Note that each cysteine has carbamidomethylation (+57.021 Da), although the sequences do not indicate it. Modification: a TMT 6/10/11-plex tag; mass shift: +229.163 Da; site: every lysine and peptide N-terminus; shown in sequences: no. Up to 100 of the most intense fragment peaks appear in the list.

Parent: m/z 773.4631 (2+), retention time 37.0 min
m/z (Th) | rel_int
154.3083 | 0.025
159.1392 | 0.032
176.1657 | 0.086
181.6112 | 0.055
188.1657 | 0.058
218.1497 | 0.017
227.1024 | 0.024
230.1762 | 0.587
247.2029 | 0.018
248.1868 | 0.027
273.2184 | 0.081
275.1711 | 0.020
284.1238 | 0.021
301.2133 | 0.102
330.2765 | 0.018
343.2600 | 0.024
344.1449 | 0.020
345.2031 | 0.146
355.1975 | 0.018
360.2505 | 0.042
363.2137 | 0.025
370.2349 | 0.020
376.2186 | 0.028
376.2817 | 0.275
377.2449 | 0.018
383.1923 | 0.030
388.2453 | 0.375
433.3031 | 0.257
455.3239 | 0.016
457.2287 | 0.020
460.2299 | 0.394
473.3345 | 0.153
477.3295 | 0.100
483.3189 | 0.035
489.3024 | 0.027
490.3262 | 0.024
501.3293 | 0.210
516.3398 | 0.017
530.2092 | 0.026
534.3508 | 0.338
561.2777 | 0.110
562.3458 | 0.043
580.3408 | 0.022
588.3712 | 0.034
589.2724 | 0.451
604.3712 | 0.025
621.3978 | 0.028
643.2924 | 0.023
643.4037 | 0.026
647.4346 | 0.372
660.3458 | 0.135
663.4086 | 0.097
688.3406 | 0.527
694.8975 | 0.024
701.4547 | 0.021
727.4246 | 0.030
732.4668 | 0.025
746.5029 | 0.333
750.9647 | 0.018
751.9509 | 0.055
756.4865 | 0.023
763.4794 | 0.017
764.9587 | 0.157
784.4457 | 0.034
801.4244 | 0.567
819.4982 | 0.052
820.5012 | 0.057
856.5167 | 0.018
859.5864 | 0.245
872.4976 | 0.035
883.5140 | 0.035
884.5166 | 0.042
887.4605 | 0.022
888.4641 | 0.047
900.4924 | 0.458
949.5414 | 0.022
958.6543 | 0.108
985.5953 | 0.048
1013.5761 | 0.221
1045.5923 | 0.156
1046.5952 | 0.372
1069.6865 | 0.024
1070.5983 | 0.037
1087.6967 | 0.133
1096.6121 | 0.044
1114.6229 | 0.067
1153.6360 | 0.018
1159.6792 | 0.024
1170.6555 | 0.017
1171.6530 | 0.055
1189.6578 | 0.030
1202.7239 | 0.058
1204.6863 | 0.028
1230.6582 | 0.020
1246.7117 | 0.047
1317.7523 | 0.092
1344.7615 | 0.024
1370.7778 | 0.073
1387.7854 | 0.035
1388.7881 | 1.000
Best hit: ASIPEGVWTK - very high
Mods: only the fixed ones
Molecular formula: C66[13C]8H118N14[15N]2O19
Calculated monoisotopic mass: 1544.8968 Da
Precursor error: +9.6 ppm
Precursor neutral mass: 1544.912 Da
Fragment assignments:
388.2453 → b2
376.2817 → y1
501.3293 → b3
764.9587 → p-NH3(2+)
1045.5923 → y7
473.3345 → a3
301.2133 → b1
477.3295 → y2
663.4086 → y3
273.2184 → a1
819.4982 → y5
360.2505 → a2
483.3189 → b3-H2O
883.5140 → b7
784.4457 → b6
727.4246 → b5
370.2349 → b2-H2O
1170.6555 → b9

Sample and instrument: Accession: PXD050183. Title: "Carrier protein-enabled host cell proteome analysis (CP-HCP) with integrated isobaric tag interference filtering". Sampled organism(s): Escherichia coli. The sample: strain: DH5-alpha; material: cell lysate digest; medium: LB broth. Proteins were subjected to digestion with trypsin. For these measurements the instrument was Orbitrap Fusion and fragmentation was done by HCD.